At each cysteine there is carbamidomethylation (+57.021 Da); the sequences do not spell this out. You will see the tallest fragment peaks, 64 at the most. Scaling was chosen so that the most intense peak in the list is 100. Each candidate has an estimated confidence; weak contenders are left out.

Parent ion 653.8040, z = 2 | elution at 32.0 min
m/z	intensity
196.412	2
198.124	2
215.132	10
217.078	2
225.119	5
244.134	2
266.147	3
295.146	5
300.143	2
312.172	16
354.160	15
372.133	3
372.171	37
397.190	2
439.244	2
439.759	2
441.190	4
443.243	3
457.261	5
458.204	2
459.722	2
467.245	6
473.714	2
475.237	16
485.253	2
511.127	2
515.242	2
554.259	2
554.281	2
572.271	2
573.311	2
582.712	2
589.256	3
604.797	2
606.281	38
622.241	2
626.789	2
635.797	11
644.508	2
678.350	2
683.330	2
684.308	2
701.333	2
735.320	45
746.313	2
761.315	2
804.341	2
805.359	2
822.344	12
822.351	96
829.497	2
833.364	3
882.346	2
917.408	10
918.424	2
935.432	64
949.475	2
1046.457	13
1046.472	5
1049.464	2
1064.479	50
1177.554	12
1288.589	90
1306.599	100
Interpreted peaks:
mz,ion
312.172,y2
475.237,y3
606.281,y4
735.320,y5
822.351,y6
935.432,y7
1064.479,y8
1177.554,y9
372.171,b3
485.253,b4
701.333,b6
295.146,y2-NH3
458.204,y3-NH3
589.256,y4-NH3
804.341,y6-H2O
917.408,y7-H2O
918.424,y7-NH3
1046.472,y8-H2O
225.119,b2-H2O
354.160,b3-H2O
467.245,b4-H2O
554.281,b5-H2O
683.330,b6-H2O
457.261,a4
1306.599,precursor
217.078,int SE
443.243,int LELS
Possible peptides:
1. ELELSEMYHR | confident
Formula: C56H87N15O19S | Theoretical neutral mass: 1305.6023 Da | Precursor error: -6.8 ppm | Explained intensity: 73% | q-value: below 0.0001 | Measured neutral mass: 1305.593 Da | Order not shown by the fragments: H9-R10

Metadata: Cleaved with trypsin.